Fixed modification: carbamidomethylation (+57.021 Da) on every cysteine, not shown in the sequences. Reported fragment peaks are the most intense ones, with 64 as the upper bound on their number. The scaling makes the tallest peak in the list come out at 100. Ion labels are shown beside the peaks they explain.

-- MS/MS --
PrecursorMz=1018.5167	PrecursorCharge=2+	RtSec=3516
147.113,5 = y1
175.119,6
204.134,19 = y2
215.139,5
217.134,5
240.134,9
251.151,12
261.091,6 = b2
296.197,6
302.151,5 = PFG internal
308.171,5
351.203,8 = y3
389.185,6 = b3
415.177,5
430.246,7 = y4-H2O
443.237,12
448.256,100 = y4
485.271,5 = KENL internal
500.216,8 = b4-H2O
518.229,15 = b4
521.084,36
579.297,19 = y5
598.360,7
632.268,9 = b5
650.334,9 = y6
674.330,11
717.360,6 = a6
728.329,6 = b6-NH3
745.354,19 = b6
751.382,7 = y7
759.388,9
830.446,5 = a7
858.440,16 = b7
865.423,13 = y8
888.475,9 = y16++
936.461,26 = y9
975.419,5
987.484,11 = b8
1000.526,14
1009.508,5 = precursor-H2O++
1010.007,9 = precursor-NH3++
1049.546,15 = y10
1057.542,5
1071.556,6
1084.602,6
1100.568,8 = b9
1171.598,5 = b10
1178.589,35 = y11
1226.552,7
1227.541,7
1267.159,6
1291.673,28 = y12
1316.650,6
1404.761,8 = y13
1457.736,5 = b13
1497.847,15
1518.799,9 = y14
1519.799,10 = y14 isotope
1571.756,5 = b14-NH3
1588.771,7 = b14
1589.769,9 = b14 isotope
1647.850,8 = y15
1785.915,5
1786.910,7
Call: MEKENLIEIANTAMPFGK (prob. 99%)
Mods: none
Molecular formula: C89H146N22O28S2
Calculated mass: 2035.0118 Da
From protein: Cytoplasmic protein (GPY51_02960, A0A6L9JFQ5)
Position in protein: 1-18
Organism: Photorhabdus laumondii
Neutral mass: 2035.019 Da

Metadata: Biological source: Photorhabdus laumondii. Digestion: trypsin. Source instrument: Q Exactive.